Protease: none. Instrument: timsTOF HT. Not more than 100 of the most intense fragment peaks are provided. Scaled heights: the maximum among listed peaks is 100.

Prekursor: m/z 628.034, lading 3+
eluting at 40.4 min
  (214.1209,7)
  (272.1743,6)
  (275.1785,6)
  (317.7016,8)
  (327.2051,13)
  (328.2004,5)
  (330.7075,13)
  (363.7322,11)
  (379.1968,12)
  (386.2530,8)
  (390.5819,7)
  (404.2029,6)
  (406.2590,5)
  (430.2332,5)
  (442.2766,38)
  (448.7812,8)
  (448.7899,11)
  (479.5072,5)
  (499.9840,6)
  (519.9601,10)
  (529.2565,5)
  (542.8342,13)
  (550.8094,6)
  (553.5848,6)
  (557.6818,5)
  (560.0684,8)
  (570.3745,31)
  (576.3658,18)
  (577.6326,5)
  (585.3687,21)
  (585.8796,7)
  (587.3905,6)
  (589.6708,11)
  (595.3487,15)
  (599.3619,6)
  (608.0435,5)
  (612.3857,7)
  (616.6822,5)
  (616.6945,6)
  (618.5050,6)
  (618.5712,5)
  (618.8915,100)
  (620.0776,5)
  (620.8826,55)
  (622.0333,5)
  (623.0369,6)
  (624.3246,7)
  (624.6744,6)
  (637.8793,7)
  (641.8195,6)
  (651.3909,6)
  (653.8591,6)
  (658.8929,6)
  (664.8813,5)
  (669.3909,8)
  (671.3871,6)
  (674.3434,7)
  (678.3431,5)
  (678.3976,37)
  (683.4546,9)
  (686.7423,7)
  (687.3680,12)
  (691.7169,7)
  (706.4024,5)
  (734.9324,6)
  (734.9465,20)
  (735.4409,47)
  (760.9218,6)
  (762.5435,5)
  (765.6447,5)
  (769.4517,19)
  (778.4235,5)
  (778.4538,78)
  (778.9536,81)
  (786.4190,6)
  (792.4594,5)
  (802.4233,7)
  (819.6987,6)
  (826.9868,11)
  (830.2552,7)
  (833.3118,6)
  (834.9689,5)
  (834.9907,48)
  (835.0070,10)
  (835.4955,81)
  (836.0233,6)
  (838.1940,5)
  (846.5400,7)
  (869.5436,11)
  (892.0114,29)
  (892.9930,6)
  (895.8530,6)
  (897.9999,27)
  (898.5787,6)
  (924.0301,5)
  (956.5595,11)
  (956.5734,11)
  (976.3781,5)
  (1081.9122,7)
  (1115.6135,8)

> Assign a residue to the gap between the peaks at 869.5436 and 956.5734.
Difference 87.0298, in line with serine (S) (residue mass 87.0320).

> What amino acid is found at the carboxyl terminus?
Glycine (G)

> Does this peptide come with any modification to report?
No modification to report.

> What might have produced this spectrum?
VNLSLDGVKSWLKPRLG
How sure: very strong
Next best: none in contention

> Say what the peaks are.
214.1209	b2
327.2051	b3
328.2004	y3-NH3
442.2766	y4
542.8342	y9++
570.3745	y5
620.8826	y11++
622.0333	parent-H2O+++
624.3246	b6-H2O
669.3909	y12-H2O++
678.3976	y12++
683.4546	y6
734.9324	y13++
760.9218	b14-NH3++
769.4517	b14++
778.4538	y14++
778.9536	y14++ 13C
834.9907	y15++
835.4955	y15++ 13C
869.5436	y7
892.0114	y16++
956.5734	y8

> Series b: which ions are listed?
b2, b3 and b14.